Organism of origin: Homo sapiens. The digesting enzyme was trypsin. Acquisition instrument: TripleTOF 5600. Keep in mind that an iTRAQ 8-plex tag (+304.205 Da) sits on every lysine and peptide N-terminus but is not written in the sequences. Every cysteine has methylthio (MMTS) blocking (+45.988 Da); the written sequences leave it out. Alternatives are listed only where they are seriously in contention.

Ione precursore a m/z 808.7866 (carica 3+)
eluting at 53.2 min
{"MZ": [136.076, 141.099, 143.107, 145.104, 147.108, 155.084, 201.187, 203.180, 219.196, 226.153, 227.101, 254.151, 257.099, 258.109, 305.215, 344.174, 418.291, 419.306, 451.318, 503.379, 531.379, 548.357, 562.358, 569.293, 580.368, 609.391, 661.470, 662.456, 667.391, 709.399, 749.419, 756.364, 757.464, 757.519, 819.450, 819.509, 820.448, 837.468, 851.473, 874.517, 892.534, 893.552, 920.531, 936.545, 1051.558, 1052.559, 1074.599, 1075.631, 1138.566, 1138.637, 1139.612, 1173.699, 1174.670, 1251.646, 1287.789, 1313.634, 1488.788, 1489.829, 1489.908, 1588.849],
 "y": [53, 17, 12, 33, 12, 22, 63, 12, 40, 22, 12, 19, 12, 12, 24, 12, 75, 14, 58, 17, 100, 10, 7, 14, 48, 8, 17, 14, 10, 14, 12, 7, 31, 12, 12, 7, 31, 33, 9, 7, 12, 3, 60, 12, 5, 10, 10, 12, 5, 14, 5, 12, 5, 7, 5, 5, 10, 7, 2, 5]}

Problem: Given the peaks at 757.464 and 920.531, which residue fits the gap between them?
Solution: The gap comes to 163.067. The residue that fits is tyrosine (Y), residue mass 163.063.

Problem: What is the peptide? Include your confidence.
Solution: LLPEYPGVLSDVQEEK
Confidence: confident
Alternative assignments: none

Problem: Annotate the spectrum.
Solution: 136.076 (imm(Y)), 227.101 (int(PE)), 254.151 (int(PGV)), 258.109 (int(QE)), 305.215 (tag ion), 418.291 (b1), 451.318 (y1), 503.379 (a2), 531.379 (b2), 562.358 (y2-H2O), 569.293 (int(PGVLSD)), 580.368 (y2), 709.399 (y3), 757.464 (b4), 819.450 (y4-H2O), 820.448 (y4-NH3), 837.468 (y4), 920.531 (b5), 936.545 (y5), 1051.558 (y6), 1074.599 (b7), 1173.699 (b8)